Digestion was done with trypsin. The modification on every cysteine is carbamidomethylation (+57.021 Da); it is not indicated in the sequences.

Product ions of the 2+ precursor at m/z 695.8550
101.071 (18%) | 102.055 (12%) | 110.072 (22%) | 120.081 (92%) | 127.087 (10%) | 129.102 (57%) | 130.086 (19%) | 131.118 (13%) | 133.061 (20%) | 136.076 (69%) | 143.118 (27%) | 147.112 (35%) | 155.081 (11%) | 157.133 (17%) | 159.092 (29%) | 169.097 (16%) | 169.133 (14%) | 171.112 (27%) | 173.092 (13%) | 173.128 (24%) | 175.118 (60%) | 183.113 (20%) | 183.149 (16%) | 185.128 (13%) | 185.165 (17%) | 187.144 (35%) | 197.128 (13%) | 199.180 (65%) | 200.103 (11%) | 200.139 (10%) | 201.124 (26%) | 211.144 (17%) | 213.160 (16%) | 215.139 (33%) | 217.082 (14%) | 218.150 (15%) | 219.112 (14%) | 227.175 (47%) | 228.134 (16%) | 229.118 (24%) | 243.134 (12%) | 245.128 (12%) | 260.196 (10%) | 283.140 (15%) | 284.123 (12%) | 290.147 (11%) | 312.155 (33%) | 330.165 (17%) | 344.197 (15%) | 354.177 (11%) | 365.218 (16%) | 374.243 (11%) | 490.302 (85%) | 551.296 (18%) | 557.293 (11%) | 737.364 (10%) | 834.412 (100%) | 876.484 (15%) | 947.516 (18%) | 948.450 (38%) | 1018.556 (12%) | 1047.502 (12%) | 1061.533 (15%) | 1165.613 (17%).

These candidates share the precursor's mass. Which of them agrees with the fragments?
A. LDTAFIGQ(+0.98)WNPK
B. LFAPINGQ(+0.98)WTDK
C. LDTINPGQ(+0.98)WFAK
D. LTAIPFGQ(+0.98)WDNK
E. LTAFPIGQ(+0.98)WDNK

LDTINPGQ(+0.98)WFAK (C). Ion matches (b and y): 4 for A, 1 for B, 11 for C, 2 for D and 2 for E.

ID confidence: confident
Fragment annotation: 834.412 y7; 120.081 immonium F; 129.102 y1-H2O; 948.450 y8; 147.112 y1; 312.155 b3-H2O; 159.092 immonium W; 201.124 a2; 229.118 b2; 130.086 y1-NH3; 551.296 y4; 330.165 b3; 365.218 y3; 218.150 y2; 1061.533 y9; 284.123 int(PGQ(+0.98)); 557.293 b5; 737.364 y6; 200.139 y2-H2O